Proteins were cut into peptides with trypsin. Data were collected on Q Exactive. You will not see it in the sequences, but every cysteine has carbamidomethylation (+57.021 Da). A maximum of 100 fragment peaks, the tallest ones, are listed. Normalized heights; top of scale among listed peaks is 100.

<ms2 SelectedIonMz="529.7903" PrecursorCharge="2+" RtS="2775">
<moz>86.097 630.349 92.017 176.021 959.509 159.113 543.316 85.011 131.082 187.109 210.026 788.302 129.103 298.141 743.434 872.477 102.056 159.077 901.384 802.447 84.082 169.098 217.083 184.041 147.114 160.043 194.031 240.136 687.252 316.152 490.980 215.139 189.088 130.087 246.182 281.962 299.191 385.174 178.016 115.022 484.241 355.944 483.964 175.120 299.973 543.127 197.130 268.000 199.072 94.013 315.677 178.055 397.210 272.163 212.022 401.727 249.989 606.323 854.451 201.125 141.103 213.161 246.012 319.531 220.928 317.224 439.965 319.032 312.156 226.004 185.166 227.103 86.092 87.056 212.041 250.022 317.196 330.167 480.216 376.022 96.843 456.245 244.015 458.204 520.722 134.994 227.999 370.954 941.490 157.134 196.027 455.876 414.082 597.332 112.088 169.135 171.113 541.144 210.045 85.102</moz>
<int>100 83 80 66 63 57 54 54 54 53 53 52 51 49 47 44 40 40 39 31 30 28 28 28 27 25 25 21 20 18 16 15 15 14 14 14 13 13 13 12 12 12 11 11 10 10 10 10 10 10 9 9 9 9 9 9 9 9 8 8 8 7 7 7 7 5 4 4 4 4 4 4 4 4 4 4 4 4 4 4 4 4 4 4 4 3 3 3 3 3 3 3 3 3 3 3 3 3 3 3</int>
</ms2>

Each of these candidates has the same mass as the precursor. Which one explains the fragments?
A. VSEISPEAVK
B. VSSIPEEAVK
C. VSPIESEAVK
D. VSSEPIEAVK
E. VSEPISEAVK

A - VSEISPEAVK.

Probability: 0.99
Explained peaks:
y1+ 147.114
y2+ 246.182
y5+ 543.316
y5++ 272.163
y6+ 630.349
y6++ 315.677
y7+ 743.434
y8+ 872.477
y9+ 959.509
b2+ 187.109
b3+ 316.152
y1-H2O+ 129.103
y1-NH3+ 130.087
b2-H2O+ 169.098
b3-H2O+ 298.141
a2+ 159.113
int SEI-H2O 312.156
int SEI 330.167
int SPEA 385.174
int PEAV 397.210
imm K-NH3 84.082
imm L/I 86.097
imm E 102.056